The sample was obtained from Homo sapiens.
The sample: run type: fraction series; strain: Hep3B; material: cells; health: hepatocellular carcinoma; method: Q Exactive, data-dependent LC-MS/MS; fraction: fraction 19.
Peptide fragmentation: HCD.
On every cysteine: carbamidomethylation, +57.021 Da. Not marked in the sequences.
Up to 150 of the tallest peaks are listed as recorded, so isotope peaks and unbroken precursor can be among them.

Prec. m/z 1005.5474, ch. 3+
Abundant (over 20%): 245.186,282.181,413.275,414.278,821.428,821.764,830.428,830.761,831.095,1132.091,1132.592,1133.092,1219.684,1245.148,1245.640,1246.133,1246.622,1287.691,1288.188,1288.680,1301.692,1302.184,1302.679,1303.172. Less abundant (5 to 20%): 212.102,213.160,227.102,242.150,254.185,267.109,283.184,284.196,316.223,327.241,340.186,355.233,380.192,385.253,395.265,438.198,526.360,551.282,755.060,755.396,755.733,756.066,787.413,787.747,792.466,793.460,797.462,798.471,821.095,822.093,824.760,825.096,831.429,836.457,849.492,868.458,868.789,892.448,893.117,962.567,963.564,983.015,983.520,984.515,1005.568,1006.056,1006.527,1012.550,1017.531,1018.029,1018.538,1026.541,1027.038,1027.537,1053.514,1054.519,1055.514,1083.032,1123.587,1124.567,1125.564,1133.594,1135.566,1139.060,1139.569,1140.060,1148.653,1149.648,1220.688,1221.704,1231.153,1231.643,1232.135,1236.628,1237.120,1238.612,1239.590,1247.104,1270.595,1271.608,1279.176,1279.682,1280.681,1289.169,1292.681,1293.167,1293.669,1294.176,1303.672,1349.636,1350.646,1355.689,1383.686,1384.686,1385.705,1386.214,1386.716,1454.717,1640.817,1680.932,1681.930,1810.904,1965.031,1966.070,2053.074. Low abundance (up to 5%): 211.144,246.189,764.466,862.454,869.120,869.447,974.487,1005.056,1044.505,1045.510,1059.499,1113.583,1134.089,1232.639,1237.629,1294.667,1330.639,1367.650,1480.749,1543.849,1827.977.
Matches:
  VLLSLEHGLWAPNLHFHSPNPEIPALL [0.90]
  VLSLLEHGLWAPNLHFHSPNPEIPALL [0.05]
The peaks leave doubt about the order of one residue pair.
Modified residues: none
Formula: C143H216N36O36
Theoretical neutral mass: 3013.6178 Da
Mass error: +0.9 ppm
Explained intensity: 60%
Cleavages seen: 18 of 26
Fragment ions for the leading candidate: IP internal = 211.144, PN internal = 212.102, b2 = 213.160, PE internal = 227.102, y2 = 245.186, y2 isotope = 246.189, EH internal = 267.109, IPA internal = 282.181, IPA internal isotope = 283.184, y3 = 316.223, PEI internal = 340.186, LEH internal = 380.192, b4-H2O = 395.265, b4 = 413.275, b4 isotope = 414.278, PNPE internal = 438.198, b5 = 526.360, PNPEI internal = 551.282, a7 = 764.466, b7 = 792.466, b8 = 849.492, b9 = 962.567, b9 isotope = 963.564, b17^2 = 983.015, b17^2 isotope = 983.520, b18-H2O^2 = 1017.531, b18-H2O^2 isotope = 1018.029, b18-H2O^2 2nd isotope = 1018.538, b18^2 = 1026.541, b18^2 isotope = 1027.038, b18^2 2nd isotope = 1027.537, b20-NH3^2 = 1123.587, b20^2 = 1132.091, b20^2 isotope = 1132.592, b20^2 2nd isotope = 1133.092, b20^2 3rd isotope = 1133.594, b10 = 1148.653, b10 isotope = 1149.648, b11 = 1219.684, b11 isotope = 1220.688, b22-NH3^2 = 1236.628, b22-NH3^2 isotope = 1237.120, b22-NH3^2 2nd isotope = 1237.629, b22^2 = 1245.148, b22^2 isotope = 1245.640, b22^2 2nd isotope = 1246.133, b23-H2O^2 = 1292.681, b23-NH3^2 = 1293.167, b23-NH3^2 isotope = 1293.669, b23-NH3^2 2nd isotope = 1294.176, b23-NH3^2 3rd isotope = 1294.667, b23^2 = 1301.692, b23^2 isotope = 1302.184, b23^2 2nd isotope = 1302.679, b23^2 3rd isotope = 1303.172, b25^2 = 1385.705, b25^2 isotope = 1386.214, b25^2 2nd isotope = 1386.716, y13-NH3 = 1454.717, b14 = 1543.849, b15 = 1680.932, b15 isotope = 1681.930, b16 = 1827.977, b17 = 1965.031, y18 = 2053.074